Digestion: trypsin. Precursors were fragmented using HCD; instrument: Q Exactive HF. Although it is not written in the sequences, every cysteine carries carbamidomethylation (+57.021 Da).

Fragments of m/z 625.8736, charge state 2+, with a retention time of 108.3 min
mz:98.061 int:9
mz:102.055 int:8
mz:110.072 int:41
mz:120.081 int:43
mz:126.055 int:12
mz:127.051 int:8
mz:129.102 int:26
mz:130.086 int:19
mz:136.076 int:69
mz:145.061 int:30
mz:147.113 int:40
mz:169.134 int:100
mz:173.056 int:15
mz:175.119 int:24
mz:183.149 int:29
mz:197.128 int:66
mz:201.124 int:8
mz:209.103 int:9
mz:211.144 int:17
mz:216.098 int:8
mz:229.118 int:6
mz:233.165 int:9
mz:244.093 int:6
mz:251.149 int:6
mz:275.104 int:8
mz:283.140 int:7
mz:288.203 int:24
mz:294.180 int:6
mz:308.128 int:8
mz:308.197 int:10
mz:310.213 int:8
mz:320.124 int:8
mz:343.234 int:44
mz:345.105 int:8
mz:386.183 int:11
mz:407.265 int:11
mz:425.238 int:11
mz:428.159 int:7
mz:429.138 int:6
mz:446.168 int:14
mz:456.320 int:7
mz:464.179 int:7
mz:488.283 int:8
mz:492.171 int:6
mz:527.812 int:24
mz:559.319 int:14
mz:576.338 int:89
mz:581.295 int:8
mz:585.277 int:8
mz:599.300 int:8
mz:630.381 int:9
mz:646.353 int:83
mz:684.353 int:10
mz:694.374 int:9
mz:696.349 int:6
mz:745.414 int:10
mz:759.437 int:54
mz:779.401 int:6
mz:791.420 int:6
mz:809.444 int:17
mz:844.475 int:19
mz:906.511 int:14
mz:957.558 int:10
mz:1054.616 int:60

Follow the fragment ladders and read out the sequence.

Converting the precursor at m/z 625.8736 (2+) to neutral mass gives 1249.733 Da.

y series, read from the C-terminus, beginning at water plus a proton (19.018):
y1 147.113: +128.095 = K
y3 343.234: +196.121 = possibly P + V (order not shown)
y4 456.320: +113.086 = L/I
y6 630.381: +174.061 = maybe S + S
y7 745.414: +115.033 = D
y8 844.475: +99.061 = V
y9 957.558: +113.083 = L/I
y10 1054.616: +97.058 = P
End of the y ladder to MH+: 196.12 = possibly P + V (order not shown)

b ions: N-terminus first, starting mass one proton (1.007):
b2 197.128: +196.121 = possibly P + V (order not shown)
b3 294.180: +97.052 = P
b4 407.265: +113.085 = L/I

These steps get as far as (196.121 Da)PLVD(174.061 Da)L(196.121 Da)K, leaving the gaps open. Leu and Ile weigh the same, so both are written L.

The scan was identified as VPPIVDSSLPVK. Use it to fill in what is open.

196.121: VP, 196.121 by calculation
174.061: SS, 174.064 by calculation
196.121: PV, 196.121 by calculation
Whole peptide: calculated 1249.728 Da, measured 1249.733.

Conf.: near certain
What each peak is: 129.102 -> y1-H2O; 130.086 -> y1-NH3; 147.113 -> y1; 169.134 -> a2; 197.128 -> b2; 294.180 -> b3; 308.197 -> PPI internal; 310.213 -> PIV internal; 343.234 -> y3; 407.265 -> b4; 425.238 -> PIVD internal; 456.320 -> y4; 527.812 -> y10++; 576.338 -> y11++; 599.300 -> PIVDSS internal; 630.381 -> y6; 745.414 -> y7; 844.475 -> y8; 957.558 -> y9; 1054.616 -> y10